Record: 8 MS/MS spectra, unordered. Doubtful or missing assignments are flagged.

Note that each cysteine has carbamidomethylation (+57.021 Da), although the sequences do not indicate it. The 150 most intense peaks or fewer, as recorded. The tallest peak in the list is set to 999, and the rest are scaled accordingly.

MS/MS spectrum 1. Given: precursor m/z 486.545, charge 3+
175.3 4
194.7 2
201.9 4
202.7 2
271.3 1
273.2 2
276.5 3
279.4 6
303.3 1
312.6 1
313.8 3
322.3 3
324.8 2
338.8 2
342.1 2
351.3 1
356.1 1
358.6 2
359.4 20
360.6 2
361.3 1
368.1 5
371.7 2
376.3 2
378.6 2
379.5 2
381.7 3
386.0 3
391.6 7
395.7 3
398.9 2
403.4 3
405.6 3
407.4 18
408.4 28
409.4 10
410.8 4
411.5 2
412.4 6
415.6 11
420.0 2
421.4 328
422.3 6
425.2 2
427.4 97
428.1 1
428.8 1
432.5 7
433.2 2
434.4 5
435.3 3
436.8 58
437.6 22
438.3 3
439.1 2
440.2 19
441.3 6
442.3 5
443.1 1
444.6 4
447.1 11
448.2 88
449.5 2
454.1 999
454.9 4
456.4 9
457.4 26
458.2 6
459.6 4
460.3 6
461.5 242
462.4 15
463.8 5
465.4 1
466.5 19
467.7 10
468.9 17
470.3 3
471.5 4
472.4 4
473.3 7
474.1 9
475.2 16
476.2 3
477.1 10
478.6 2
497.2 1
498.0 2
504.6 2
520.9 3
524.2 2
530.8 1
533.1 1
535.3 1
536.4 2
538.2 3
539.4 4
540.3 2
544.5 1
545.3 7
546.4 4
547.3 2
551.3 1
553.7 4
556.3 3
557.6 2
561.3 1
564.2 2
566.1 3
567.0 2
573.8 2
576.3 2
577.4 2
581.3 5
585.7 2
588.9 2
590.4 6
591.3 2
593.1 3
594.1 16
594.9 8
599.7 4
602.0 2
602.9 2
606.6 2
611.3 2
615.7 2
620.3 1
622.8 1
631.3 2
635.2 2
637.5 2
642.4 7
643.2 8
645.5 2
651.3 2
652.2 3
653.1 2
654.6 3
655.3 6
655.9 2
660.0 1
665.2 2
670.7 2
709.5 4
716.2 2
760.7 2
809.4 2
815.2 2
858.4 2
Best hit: none found

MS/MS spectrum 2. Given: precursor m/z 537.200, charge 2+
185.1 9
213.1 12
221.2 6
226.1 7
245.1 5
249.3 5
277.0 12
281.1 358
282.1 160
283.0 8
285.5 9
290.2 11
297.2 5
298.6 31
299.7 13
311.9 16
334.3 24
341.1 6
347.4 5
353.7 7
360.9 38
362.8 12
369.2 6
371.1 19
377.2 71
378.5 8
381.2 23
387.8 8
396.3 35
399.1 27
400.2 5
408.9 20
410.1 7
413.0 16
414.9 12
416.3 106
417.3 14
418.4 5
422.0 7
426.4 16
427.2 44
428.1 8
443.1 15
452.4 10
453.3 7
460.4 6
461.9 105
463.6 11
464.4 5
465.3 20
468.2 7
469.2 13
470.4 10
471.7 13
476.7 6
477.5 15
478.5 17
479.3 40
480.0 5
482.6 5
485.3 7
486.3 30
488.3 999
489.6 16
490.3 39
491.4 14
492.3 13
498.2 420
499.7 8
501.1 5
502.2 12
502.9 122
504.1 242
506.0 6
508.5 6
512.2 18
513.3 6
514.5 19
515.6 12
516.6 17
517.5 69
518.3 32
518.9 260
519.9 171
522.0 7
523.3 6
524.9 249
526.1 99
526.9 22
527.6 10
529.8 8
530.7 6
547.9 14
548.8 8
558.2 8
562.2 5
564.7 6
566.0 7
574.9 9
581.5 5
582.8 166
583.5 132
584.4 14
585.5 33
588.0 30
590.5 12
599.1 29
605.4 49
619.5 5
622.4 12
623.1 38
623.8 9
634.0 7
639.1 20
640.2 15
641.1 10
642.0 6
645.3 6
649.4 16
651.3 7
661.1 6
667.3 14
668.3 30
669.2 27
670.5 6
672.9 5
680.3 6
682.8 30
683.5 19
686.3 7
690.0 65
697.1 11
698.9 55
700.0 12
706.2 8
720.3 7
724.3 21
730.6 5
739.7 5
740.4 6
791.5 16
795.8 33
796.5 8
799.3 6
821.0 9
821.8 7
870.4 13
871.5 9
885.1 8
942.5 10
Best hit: no peptide assigned

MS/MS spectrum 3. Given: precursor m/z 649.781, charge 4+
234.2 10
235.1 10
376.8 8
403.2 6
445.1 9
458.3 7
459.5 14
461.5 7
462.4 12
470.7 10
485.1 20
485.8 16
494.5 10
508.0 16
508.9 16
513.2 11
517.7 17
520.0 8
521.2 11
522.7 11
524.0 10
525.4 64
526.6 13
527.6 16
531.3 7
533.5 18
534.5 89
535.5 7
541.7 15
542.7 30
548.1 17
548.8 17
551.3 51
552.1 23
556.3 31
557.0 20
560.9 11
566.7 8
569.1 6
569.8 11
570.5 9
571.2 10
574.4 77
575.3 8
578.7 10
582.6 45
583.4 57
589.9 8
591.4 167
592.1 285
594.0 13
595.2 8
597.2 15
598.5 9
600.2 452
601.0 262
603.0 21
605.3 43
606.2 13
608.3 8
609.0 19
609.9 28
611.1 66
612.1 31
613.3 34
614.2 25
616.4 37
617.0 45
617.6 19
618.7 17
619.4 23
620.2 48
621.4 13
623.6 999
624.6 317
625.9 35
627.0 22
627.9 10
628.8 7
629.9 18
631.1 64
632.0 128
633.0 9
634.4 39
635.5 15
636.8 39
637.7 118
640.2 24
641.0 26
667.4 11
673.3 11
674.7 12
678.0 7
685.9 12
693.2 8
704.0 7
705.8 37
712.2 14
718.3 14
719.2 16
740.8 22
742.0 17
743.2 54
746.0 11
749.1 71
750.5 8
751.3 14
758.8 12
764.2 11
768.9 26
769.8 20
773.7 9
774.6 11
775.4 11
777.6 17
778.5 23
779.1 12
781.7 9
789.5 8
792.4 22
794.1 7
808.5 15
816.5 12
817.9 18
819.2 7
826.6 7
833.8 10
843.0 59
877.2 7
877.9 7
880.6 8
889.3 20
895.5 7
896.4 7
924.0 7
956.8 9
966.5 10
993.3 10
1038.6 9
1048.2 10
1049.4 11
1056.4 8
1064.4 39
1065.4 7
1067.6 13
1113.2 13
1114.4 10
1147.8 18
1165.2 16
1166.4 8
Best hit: unidentified

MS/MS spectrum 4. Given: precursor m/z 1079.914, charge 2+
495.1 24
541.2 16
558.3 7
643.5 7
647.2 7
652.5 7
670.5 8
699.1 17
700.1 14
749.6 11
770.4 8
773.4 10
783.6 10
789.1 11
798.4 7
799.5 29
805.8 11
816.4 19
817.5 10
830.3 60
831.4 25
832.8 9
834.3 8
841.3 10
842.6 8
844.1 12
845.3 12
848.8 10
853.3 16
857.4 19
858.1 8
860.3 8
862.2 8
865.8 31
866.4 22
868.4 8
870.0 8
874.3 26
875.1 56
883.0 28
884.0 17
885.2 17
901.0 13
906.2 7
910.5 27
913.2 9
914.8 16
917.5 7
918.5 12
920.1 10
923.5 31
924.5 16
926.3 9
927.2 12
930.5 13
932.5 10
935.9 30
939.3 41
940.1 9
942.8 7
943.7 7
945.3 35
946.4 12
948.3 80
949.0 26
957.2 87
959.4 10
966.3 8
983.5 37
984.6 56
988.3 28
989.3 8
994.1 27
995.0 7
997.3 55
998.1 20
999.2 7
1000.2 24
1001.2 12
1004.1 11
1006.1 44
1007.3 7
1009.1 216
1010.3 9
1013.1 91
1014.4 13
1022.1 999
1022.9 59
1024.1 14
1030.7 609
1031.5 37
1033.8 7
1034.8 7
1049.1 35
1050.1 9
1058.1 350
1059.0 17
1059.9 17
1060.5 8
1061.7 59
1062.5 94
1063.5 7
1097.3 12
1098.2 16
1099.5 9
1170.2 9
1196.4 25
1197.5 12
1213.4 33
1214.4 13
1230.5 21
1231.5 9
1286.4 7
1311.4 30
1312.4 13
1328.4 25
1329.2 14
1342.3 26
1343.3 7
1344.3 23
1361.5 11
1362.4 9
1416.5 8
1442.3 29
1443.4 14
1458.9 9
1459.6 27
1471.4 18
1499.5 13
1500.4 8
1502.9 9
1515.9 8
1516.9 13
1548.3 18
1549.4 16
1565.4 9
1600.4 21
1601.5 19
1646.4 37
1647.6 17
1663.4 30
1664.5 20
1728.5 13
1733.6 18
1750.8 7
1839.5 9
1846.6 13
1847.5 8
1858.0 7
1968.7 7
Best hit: MTS(+79.97)LDAVADWNSKS(+79.97)DCAK
Chance of being right: 0.35
Other candidates: MT(+79.97)SLDAVADWNSKS(+79.97)DCAK (0.10); MTS(+79.97)LDAVADWNS(+79.97)KSDCAK (0.10); none of these (0.45)
Too few site-determining ions to place the modification firmly.
Fragment matches (first sequence):
875.1 y7
1646.4 y14
1344.3 y11-NH3
495.1 b4-H2O
1030.7 prec-H3PO4++

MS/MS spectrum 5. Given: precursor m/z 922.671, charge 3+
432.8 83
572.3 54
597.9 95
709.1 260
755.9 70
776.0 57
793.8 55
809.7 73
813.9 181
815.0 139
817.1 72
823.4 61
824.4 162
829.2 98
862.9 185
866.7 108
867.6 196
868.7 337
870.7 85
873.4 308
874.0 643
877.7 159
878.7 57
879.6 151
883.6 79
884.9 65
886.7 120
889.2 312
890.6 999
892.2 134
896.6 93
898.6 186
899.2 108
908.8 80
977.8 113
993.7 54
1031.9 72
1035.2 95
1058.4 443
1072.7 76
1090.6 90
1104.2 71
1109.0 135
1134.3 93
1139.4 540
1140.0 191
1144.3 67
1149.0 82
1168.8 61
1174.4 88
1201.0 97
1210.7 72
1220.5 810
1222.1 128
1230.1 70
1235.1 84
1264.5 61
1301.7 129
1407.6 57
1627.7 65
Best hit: no peptide assigned

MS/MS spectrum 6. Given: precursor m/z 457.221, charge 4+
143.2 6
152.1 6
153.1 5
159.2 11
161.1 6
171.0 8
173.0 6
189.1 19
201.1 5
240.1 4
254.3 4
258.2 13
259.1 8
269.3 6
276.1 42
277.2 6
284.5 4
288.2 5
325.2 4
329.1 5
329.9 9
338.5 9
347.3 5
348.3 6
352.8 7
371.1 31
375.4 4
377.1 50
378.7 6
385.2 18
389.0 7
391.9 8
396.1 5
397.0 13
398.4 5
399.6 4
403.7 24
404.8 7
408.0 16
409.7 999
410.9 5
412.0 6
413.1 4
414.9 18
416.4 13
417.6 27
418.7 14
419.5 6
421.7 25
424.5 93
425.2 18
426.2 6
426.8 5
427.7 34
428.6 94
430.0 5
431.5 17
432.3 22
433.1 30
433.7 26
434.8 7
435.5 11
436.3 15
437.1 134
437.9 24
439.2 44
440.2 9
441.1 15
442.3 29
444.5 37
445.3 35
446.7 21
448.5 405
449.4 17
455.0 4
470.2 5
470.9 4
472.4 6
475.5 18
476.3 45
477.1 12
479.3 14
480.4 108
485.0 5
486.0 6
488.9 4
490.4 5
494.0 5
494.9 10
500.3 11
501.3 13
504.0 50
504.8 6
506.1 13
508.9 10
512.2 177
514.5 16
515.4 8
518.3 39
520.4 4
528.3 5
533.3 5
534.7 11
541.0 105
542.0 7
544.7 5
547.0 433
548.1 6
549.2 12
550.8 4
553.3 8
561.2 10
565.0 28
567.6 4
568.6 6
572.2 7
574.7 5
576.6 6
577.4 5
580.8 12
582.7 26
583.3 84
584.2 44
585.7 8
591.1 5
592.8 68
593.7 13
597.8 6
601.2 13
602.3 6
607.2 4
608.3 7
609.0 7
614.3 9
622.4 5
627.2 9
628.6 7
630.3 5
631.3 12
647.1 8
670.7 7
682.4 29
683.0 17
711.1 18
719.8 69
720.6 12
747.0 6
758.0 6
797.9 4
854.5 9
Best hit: no confident match

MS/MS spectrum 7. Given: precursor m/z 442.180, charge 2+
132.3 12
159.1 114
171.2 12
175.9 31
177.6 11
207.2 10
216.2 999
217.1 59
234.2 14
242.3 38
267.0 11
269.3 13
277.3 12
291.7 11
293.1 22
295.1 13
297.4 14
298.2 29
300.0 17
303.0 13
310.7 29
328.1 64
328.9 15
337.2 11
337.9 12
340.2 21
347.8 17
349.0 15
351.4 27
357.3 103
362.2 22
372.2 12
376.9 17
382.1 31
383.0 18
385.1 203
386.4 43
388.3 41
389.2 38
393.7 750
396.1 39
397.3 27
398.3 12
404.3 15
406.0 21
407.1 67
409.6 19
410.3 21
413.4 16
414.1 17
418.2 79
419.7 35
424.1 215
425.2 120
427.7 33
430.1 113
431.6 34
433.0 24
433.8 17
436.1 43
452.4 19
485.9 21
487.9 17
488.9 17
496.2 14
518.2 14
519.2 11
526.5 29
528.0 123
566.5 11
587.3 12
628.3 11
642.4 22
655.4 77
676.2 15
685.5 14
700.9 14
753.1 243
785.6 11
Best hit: no confident match

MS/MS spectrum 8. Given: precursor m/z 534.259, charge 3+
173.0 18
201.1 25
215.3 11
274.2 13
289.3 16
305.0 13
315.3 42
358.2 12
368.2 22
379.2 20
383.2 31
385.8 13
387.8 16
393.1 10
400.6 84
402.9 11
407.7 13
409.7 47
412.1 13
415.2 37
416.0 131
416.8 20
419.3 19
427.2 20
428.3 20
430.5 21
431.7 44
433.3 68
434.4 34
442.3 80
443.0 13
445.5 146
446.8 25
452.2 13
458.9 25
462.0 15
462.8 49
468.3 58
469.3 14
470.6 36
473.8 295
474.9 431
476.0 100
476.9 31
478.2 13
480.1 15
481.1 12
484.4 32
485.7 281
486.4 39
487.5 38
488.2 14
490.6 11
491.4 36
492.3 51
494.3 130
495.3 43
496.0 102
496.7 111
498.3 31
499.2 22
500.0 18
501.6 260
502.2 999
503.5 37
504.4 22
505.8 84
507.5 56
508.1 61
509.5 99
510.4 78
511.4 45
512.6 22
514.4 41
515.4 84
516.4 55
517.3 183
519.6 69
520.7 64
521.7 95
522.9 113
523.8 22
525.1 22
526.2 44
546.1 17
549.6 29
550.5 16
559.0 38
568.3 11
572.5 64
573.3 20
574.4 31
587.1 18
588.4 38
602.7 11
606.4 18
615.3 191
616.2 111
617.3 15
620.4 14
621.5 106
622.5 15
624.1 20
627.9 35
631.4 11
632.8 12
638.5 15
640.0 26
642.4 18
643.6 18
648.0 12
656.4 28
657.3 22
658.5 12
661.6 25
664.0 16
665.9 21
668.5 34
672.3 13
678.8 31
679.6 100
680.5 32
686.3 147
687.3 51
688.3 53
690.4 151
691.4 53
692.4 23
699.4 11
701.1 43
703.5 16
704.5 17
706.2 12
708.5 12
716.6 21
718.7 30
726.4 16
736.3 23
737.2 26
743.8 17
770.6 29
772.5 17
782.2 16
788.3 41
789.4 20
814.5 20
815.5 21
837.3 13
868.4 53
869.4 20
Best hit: no reliable match

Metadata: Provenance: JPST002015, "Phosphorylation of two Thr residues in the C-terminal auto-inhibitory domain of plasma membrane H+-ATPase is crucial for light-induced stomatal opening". The sample is from Arabidopsis thaliana. Proteins were proteolysed with trypsin. Source instrument: LTQ Orbitrap. Fragments were measured at unit resolution, so match them within 0.5 m/z.